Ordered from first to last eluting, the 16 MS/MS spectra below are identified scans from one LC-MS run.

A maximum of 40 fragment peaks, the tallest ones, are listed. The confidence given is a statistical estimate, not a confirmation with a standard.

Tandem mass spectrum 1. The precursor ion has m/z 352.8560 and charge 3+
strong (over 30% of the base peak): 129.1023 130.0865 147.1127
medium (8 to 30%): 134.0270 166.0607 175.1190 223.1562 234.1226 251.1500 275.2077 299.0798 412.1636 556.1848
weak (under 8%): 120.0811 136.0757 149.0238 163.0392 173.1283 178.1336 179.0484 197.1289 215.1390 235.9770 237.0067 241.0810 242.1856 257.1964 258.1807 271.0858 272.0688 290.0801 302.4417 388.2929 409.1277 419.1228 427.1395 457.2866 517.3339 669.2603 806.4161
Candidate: LHC[+58.0055]QELKK
Posterior probability: 0.90
Runners-up: none
Source protein: Guanine nucleotide-binding protein-like 3 (Gnl3, Q8CI11)
Assigned peaks: 129.10 y1-H2O | 130.09 y1-NH3 | 147.11 y1 | 223.16 a2 | 251.15 b2 | 257.20 y2-H2O | 258.18 y2-NH3 | 275.21 y2 | 388.29 y3 | 412.16 b3 | 419.12 internal-C[+58.0055]QE | 427.14 internal-HC[+58.0055]Q | 517.33 y4 | 556.18 internal-HC[+58.0055]QE | 669.26 b5

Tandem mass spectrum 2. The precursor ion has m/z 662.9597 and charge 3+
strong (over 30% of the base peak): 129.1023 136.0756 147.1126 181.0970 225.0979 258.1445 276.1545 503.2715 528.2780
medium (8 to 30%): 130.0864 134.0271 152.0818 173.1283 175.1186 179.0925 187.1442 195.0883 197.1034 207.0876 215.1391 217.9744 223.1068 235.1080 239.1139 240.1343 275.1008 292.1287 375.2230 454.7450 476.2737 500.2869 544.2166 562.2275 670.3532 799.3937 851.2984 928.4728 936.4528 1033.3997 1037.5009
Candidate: HSSYSC[+58.0055]QVTHEGHTVEK
Posterior probability: 0.90
Runners-up: none
Assigned peaks: 129.10 y1-H2O | 130.09 y1-NH3 | 136.08 Y immonium | 147.11 y1 | 195.09 internal-GH | 197.10 a2 | 207.09 b2-H2O | 225.10 b2 | 239.11 internal-TH | 258.14 y2-H2O | 276.15 y2 | 375.22 y3 | 476.27 y4 | 544.22 b5-H2O | 562.23 b5 | 670.35 y6 | 799.39 y7 | 851.30 b7 | 936.45 y8 | 1033.40 b9-H2O | 1037.50 y9

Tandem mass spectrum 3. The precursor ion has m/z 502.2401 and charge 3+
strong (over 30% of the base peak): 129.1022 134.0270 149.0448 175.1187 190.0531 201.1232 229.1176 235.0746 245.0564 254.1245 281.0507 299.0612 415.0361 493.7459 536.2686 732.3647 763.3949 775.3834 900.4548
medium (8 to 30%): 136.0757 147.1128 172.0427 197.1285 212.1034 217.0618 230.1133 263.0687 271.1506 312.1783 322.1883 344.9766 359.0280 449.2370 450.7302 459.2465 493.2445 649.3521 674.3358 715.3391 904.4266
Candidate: C[+58.0055]TAGTLHNLSHHR
Posterior probability: 0.90
Runners-up: none
Source protein: Catenin beta-1 (Ctnnb1, Q02248)
Assigned peaks: 134.03 a1 | 175.12 y1 | 212.10 internal-TAG-H2O | 230.11 internal-TAG | 235.07 a2 | 245.06 b2-H2O | 263.07 b2 | 312.18 y2 | 449.24 y3 | 450.73 y7(2+) | 536.27 y4 | 649.35 y5 | 763.39 y6 | 900.45 y7
Probable co-eluting peptide: VETSQHFR/2 at m/z 502.25, with 229.12 b2 | 322.19 y2 | 459.25 y3 | 674.34 y5 | 775.38 y6 | 904.43 y7

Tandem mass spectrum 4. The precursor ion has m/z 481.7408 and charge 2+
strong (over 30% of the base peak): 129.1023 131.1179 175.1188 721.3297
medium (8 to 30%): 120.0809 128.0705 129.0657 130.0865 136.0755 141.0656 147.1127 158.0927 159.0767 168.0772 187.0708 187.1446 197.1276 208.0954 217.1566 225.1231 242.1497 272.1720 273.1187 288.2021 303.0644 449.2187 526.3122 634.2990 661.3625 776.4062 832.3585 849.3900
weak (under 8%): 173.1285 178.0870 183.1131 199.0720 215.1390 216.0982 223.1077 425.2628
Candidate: IQSGQC[+58.0055]LR
Posterior probability: 0.90
Runners-up: none
Source protein: WD40 repeat-containing protein SMU1 (Smu1, Q3UKJ7)
Assigned peaks: 158.09 y1-NH3 | 175.12 y1 | 216.10 internal-QS | 225.12 b2-NH3 | 242.15 b2 | 273.12 internal-QSG | 288.20 y2 | 449.22 y3 | 634.30 y5 | 721.33 y6 | 832.36 y7-NH3 | 849.39 y7

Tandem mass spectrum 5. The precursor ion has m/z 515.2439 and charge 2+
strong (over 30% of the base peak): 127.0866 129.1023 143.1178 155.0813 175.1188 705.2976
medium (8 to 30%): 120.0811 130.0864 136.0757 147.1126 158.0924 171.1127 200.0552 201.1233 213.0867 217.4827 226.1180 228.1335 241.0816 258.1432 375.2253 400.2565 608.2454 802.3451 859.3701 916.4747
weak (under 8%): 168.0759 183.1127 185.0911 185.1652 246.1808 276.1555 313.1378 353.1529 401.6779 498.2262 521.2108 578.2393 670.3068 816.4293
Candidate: GIGPPSGC[+58.0055]QR
Posterior probability: 0.90
Runners-up: none
Source protein: Developmental pluripotency-associated protein 2 (Dppa2, Q9CWH0)
Assigned peaks: 127.09 internal-GP-CO | 143.12 a2 | 155.08 internal-GP | 158.09 y1-NH3 | 171.11 b2 | 175.12 y1 | 185.09 internal-PS | 228.13 b3 | 353.15 y6(2+) | 401.68 y7(2+) | 521.21 y4 | 608.25 y5 | 705.30 y6 | 802.35 y7 | 859.37 y8

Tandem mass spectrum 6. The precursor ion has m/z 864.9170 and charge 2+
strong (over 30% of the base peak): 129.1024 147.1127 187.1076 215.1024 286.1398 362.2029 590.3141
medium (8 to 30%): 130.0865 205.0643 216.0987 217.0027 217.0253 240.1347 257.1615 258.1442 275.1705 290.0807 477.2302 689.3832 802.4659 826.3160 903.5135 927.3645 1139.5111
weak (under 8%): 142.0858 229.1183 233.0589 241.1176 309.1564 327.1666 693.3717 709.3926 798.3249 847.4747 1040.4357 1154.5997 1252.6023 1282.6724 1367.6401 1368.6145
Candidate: DVAC[+58.0055]GANHTLVLDSQK
Posterior probability: 0.90
Runners-up: none
Source protein: Protein RCC2 (Rcc2, Q8BK67)
Assigned peaks: 129.10 y1-H2O | 130.09 y1-NH3 | 147.11 y1 | 187.11 a2 | 205.06 internal-AC[+58.0055]-CO | 215.10 b2 | 216.10 internal-SQ | 229.12 internal-LD | 233.06 internal-AC[+58.0055] | 257.16 y2-H2O | 258.14 a3 | 275.17 y2 | 286.14 b3 | 290.08 internal-AC[+58.0055]G | 362.20 y3 | 477.23 y4 | 590.31 y5 | 689.38 y6 | 798.32 a8 | 802.47 y7 | 826.32 b8 | 903.51 y8 | 927.36 b9 | 1139.51 b11 | 1252.60 b12 | 1282.67 y12

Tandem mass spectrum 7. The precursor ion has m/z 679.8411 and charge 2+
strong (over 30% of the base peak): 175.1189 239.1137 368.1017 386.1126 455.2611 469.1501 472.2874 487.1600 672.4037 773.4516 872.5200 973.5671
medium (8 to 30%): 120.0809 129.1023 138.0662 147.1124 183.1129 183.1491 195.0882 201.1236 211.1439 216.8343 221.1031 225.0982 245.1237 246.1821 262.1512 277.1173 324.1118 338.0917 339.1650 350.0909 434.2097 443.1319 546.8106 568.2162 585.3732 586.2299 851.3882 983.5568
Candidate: C[+58.0055]SHTVTSLPLSR
Posterior probability: 0.90
Runners-up: none
Source protein: Serine/threonine-protein kinase VRK3 (Vrk3, Q8K3G5)
Assigned peaks: 175.12 y1 | 183.11 internal-TV-H2O | 183.15 internal-LP-CO | 201.12 internal-TV | 211.14 internal-LP | 221.10 internal-HT-H2O | 225.10 internal-SH | 239.11 internal-HT | 245.12 y2-NH3 | 262.15 y2 | 368.10 b3-H2O | 386.11 b3 | 455.26 y4-NH3 | 469.15 b4-H2O | 472.29 y4 | 487.16 b4 | 546.81 y10-H2O(2+) | 568.22 b5-H2O | 585.37 y5 | 586.23 b5 | 672.40 y6 | 773.45 y7 | 872.52 y8 | 973.57 y9

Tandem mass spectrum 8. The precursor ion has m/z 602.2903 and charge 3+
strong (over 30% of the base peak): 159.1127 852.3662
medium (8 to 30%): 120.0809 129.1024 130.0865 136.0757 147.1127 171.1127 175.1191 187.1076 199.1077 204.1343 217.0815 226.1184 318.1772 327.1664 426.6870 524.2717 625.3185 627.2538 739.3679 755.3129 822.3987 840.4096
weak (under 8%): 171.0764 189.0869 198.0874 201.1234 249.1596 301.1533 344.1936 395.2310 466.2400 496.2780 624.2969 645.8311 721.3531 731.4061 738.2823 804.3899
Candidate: TPPSLENTLPQC[+58.0055]YQR
Posterior probability: 0.90
Runners-up: none
Source protein: Zinc transporter 7 (Slc30a7, Q9JKN1)
Assigned peaks: 136.08 Y immonium | 171.11 a2 | 175.12 y1 | 199.11 b2 | 201.12 internal-SL | 226.12 internal-PQ | 395.23 internal-PPSL | 426.69 y6(2+) | 466.24 y3 | 496.28 b5 | 524.27 internal-PPSLE | 625.32 b6 | 627.25 y4 | 721.35 b7-H2O | 738.28 y5-NH3 | 739.37 b7 | 755.31 y5 | 822.40 b8-H2O | 840.41 b8 | 852.37 y6

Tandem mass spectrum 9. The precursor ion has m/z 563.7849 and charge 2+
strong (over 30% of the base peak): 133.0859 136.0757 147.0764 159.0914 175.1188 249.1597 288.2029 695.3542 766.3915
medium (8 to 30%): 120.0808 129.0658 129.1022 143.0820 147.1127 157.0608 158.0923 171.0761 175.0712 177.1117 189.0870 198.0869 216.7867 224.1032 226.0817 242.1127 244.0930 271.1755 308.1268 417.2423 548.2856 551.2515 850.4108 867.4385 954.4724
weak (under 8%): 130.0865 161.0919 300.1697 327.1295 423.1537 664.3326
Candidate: YLWLKDC[+58.0055]K
Posterior probability: 0.90
Runners-up: none
Source protein: Lamina-associated polypeptide 2, isoforms alpha/zeta (Tmpo, Q61033)
Assigned peaks: 129.10 y1-H2O | 130.09 y1-NH3 | 136.08 Y immonium | 147.11 y1 | 159.09 W immonium | 249.16 a2 | 308.13 y2 | 423.15 y3 | 551.25 y4 | 664.33 y5 | 850.41 y6

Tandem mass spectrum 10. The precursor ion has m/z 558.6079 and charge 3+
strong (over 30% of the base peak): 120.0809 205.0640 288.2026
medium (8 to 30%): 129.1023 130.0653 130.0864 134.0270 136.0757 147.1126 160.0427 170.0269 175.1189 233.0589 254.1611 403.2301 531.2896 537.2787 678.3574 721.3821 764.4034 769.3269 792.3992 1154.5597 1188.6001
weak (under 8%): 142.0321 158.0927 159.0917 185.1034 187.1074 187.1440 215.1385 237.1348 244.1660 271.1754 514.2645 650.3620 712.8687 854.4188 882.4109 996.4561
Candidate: AC[+58.0055]PRPEGLNFQDLR
Posterior probability: 0.90
Runners-up: none
Source protein: Replication protein A 32 kDa subunit (Rpa2, Q62193)
Assigned peaks: 120.08 F immonium | 158.09 y1-NH3 | 175.12 y1 | 205.06 a2 | 233.06 b2 | 254.16 internal-PR | 271.18 y2-NH3 | 288.20 y2 | 403.23 y3 | 514.26 y4-NH3 | 531.29 y4 | 537.28 internal-PRPEG | 650.36 internal-PRPEGL | 678.36 y5 | 712.87 y12-NH3(2+) | 721.38 y12(2+) | 769.33 b7 | 792.40 y6 | 854.42 a8 | 882.41 b8 | 996.46 b9 | 1188.60 y10

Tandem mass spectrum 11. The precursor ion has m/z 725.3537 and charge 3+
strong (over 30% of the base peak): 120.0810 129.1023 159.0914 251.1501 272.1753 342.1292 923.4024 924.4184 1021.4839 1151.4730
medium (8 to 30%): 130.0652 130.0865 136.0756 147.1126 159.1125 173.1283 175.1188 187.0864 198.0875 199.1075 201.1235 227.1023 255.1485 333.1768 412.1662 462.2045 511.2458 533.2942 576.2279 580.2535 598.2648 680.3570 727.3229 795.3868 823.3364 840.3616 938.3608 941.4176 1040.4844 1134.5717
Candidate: IHC[+58.0055]SVQNTVIPEDFSIADK
Posterior probability: 0.90
Runners-up: none
Source protein: Dimethyladenosine transferase (Dimt1, Q9D0D4)
Assigned peaks: 120.08 F immonium | 129.10 y1-H2O | 130.09 y1-NH3 | 147.11 y1 | 173.13 internal-TV-CO | 199.11 internal-PE-CO | 201.12 internal-TV | 227.10 internal-PE | 251.15 b2 | 333.18 y3 | 342.13 internal-PED | 412.17 b3 | 462.20 b8-H2O(2+) | 511.25 y9(2+) | 533.29 y5 | 576.23 internal-PEDFS | 580.25 b5-H2O | 598.26 b5 | 680.36 y6 | 795.39 y7 | 823.34 b7-NH3 | 840.36 b7 | 923.40 b8-H2O | 941.42 b8 | 1021.48 y9 | 1040.48 b9 | 1134.57 y10

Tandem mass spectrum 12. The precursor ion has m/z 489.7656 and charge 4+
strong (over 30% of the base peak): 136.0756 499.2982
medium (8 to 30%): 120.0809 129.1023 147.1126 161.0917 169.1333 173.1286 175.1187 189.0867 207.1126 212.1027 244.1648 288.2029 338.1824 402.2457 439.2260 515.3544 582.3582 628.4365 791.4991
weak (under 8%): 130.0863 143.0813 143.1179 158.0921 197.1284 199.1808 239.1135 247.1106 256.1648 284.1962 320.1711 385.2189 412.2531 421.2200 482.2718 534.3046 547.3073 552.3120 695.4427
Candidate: SLHTLFGDKLC[+58.0055]AIPNLR
Posterior probability: 0.90
Runners-up: none
Source protein: Albumin (Alb, P07724)
Assigned peaks: 120.08 F immonium | 158.09 y1-NH3 | 173.13 a2 | 175.12 y1 | 212.10 internal-PN | 239.11 internal-HT | 288.20 y2 | 320.17 b3-H2O | 338.18 b3 | 385.22 y3-NH3 | 402.25 y3 | 421.22 b4-H2O | 439.23 b4 | 482.27 y4-NH3 | 499.30 y4 | 534.30 b5-H2O | 552.31 b5

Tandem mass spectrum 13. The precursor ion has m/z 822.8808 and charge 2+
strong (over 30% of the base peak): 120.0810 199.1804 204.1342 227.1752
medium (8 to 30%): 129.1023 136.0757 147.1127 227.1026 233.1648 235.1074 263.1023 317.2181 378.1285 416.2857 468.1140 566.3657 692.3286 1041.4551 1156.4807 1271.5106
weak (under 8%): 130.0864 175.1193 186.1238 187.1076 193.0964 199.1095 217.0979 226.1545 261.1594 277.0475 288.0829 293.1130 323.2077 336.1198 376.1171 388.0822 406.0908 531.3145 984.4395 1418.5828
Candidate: LLFDDGYEC[+58.0055]DVLGK
Posterior probability: 0.90
Runners-up: none
Assigned peaks: 120.08 F immonium | 129.10 y1-H2O | 130.09 y1-NH3 | 136.08 Y immonium | 147.11 y1 | 186.12 y2-H2O | 187.11 y2-NH3 | 199.18 a2 | 204.13 y2 | 227.18 b2 | 233.16 internal-LF-CO | 235.11 internal-FD-CO | 261.16 internal-LF | 263.10 internal-FD | 277.05 internal-C[+58.0055]D | 288.08 internal-DDG | 293.11 internal-YE | 317.22 y3 | 336.12 internal-DGY | 376.12 internal-C[+58.0055]DV | 378.13 internal-FDD | 388.08 internal-EC[+58.0055]D-H2O | 406.09 internal-EC[+58.0055]D | 416.29 y4 | 531.31 y5 | 692.33 y6 | 984.44 y8 | 1041.46 y9 | 1156.48 y10 | 1271.51 y11 | 1418.58 y12

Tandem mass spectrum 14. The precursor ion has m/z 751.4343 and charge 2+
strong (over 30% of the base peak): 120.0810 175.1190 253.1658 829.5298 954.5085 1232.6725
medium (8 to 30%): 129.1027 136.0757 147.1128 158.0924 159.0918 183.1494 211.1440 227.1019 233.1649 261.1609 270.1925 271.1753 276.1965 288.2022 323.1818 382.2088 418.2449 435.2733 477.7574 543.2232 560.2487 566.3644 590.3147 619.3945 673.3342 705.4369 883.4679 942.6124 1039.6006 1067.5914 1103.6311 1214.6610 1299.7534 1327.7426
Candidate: LREC[+58.0055]LPLAIFLR
Posterior probability: 0.90
Runners-up: none
Source protein: 40S ribosomal protein S4 (Rps4l, Q3V1Z5)
Assigned peaks: 120.08 F immonium | 158.09 y1-NH3 | 175.12 y1 | 183.15 internal-LP-CO | 211.14 internal-LP | 233.16 internal-IF-CO | 253.17 b2-NH3 | 261.16 internal-IF | 270.19 b2 | 271.18 y2-NH3 | 288.20 y2 | 382.21 b3-NH3 | 418.24 y3-NH3 | 435.27 y3 | 477.76 b8(2+) | 543.22 b4-NH3 | 560.25 b4 | 619.39 y5 | 673.33 b5 | 829.53 y7 | 883.47 b7 | 942.61 y8 | 954.51 b8 | 1039.60 a9 | 1067.59 b9 | 1103.63 y9 | 1214.66 b10 | 1232.67 y10 | 1299.75 a11 | 1327.74 b11

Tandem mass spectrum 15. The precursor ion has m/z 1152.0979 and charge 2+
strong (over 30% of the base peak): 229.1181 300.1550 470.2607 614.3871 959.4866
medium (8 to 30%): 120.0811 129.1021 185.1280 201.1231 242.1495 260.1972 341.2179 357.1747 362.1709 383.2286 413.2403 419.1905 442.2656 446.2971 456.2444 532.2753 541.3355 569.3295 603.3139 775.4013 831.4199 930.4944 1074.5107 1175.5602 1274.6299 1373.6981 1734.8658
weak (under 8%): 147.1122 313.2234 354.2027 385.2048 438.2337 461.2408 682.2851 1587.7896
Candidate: DIALGVFDVVVTDPSC[+58.0055]PASVLK
Posterior probability: 0.90
Runners-up: none
Assigned peaks: 120.08 F immonium | 129.10 y1-H2O | 147.11 y1 | 185.13 internal-IA | 201.12 a2 | 229.12 b2 | 242.15 internal-ALG | 260.20 y2 | 300.16 b3 | 341.22 internal-ALGV | 362.17 internal-VFD | 413.24 b4 | 419.19 internal-GVFD | 442.27 a5 | 446.30 y4 | 461.24 internal-VFDV | 470.26 b5 | 541.34 a6 | 569.33 b6 | 614.39 y6 | 775.40 y7 | 831.42 b8 | 930.49 b9 | 959.49 y9 | 1074.51 y10 | 1175.56 y11 | 1274.63 y12 | 1373.70 y13 | 1587.79 y15 | 1734.87 y16

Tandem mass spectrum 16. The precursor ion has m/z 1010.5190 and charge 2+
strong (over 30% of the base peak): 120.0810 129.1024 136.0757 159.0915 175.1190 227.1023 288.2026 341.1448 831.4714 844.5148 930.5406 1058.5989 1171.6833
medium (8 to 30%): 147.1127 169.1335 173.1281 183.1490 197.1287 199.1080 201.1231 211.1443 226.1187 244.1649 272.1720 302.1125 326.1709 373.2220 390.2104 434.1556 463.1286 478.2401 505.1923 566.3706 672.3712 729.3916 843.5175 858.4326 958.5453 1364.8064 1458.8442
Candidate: WDC[+58.0055]VSSILQVGGTIIGSAR
Posterior probability: 0.90
Runners-up: none
Source protein: ATP-dependent 6-phosphofructokinase, platelet type (Pfkp, Q9WUA3)
Assigned peaks: 159.09 W immonium | 175.12 y1 | 302.11 b2 | 390.21 y4 | 463.13 b3 | 831.47 y9 | 930.54 y10 | 1058.60 y11 | 1171.68 y12 | 1458.84 y15

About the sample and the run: Sample from Mus musculus. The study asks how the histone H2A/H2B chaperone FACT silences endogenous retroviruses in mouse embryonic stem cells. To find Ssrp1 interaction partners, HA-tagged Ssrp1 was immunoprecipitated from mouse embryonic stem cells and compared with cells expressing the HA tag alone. Experimental condition: strain: E14 embryonic stem cells; material: cells; treatment: bait: 3HA-Ssrp1; extract: anti-HA immunoprecipitation. Digestion enzyme: trypsin. MS/MS on Q Exactive, fragmentation by HCD.